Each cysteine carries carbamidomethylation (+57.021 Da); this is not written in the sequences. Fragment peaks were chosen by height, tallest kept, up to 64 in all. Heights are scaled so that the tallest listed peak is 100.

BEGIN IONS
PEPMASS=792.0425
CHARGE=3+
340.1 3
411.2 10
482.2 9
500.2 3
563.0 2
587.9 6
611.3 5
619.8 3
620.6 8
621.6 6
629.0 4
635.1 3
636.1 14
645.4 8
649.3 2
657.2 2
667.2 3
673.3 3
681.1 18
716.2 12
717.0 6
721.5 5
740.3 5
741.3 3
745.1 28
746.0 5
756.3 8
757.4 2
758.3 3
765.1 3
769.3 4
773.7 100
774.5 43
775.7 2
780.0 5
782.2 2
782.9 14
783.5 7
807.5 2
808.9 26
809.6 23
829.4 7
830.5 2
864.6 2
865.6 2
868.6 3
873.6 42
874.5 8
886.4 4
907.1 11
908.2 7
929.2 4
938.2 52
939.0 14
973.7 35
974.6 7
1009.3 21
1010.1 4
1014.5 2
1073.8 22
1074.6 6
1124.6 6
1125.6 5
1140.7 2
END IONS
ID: EVEAAEEAGGAADGGTQAAASEVKR - 99%
Modifications: none; Formula: C95H156N30O41; Calculated monoisotopic mass: 2373.1044 Da; Precursor error: +0.5 ppm; Backbone bonds with an ion: 11 of 24; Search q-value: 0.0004; Protein: Uncharacterized protein (CHLRE_16g649600v5, A8J9J7); Protein's organism: Chlamydomonas reinhardtii; Order not fixed by the main ion series: E1-V2, G10-A11, G14-R25
Fragment annotation: 587.9 (y12 2+); 645.4 (y13 2+); 681.1 (y14 2+); 745.1 (y16 2+); 773.7 (y17 2+); 808.9 (y18 2+); 873.6 (y19 2+); 938.2 (y20 2+); 973.7 (y21 2+); 1009.3 (y22 2+); 1073.8 (y23 2+); 500.2 (b5); 758.3 (b7); 829.4 (b8); 886.4 (b9); 1014.5 (b11); 340.1 (b3-H2O); 411.2 (b4-H2O); 482.2 (b5-H2O); 611.3 (b6-H2O); 740.3 (b7-H2O); 716.2 (y23 3+ or y15 2+); 830.5 (b8 iso1)

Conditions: Species: Chlamydomonas reinhardtii. Sample conditions: run type: fraction series; strain: UTEX 2337 (cell wall-less); material: whole cells; extract: nuclear extract (CelLytic PN kit); method: size exclusion fractionation (BioSep-SEC-s4000), Orbitrap Fusion; fraction: 27. The protease used was trypsin. Low-resolution MS/MS; allow 0.5 m/z on fragment masses.